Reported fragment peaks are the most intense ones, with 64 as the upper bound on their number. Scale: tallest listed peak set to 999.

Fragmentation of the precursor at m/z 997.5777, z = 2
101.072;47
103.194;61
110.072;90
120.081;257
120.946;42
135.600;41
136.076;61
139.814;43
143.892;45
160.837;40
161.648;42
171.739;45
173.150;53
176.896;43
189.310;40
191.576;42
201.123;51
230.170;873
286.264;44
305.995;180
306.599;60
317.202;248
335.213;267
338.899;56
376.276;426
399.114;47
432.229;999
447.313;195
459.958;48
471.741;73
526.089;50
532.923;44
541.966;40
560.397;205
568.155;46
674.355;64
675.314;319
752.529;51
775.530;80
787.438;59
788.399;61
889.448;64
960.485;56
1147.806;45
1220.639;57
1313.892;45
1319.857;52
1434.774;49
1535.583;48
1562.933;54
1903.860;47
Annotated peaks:
376.276  y1 +K[TMT6plex]
447.313  y2 +A
560.397  y3 +L
1319.857  y10
1562.933  y13 +GAD
317.202  b1 +[TMT6plex]-S
432.229  b2 +N[Deamidated]
675.314  b5 +GAD
788.399  b6 +L
889.448  b7 +T
960.485  b8 +A
1220.639  b10 +FL
1434.774  b12 +TL
120.081  immonium F
230.170  cleaved tag
Best match: [TMT6plex]-SN[Deamidated]GADLTAFLTLLAK[TMT6plex] [99%]
PTMs: a TMT 6/10/11-plex tag on the N-terminus, deamidation on N2 and a TMT 6/10/11-plex tag on K15
Explained intensity: 64%
Source protein: Spectrin alpha chain, erythrocytic 1 (Spta1, P08032)
Protein positions: 1951-1965
Observed mass: 1993.141 Da
Stretches of unproven order: G3-D5, F9-L10, T11-L12

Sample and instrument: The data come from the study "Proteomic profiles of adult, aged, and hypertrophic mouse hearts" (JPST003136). Biological source: Mus musculus. Recorded for this sample: strain: C57BL/6J; material: heart left ventricle. Proteins were digested with trypsin. The instrument in this experiment was Q Exactive; ions were fragmented by HCD.